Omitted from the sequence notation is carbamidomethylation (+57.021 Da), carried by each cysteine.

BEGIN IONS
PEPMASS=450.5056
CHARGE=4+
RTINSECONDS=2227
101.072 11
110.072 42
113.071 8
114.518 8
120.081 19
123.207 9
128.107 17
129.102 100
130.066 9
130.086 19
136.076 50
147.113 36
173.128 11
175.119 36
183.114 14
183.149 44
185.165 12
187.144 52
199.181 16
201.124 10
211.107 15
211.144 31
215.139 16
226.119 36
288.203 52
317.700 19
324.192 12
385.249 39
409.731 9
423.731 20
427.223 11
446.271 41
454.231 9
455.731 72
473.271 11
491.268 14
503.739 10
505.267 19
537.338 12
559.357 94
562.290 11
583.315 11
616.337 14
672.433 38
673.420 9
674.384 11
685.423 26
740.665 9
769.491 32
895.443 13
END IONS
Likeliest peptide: IRIDAM(+15.99)HGVVGPYVKK (0.90)
Error: +0.5 ppm
Intensity explained: 32%
Backbone bonds with an ion: 6 of 15
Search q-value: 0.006
From protein: Phosphoglucomutase-1 (PGM1, P36871)
Position in protein: 220-235
Neutral mass: 1797.993 Da
Peak labels: [(147.113, "y1"), (537.338, "y4"), (317.700, "y5^2"), (427.223, "b7^2"), (455.731, "b8^2"), (505.267, "b9^2"), (583.315, "b11^2"), (129.102, "y1-H2O"), (130.086, "y1-NH3"), (674.384, "y6-NH3"), (110.072, "imm. H"), (136.076, "imm. Y")]

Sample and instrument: The biological material was derived from Homo sapiens. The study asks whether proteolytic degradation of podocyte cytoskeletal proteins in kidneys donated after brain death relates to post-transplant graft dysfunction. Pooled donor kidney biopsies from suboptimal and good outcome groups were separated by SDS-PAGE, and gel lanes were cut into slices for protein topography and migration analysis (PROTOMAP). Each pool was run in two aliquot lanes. Sample details: run type: fraction series; material: kidney cortex biopsy, pooled; fraction: gel slice 12. Digested with trypsin. Mass spectrometer used: Q Exactive HF.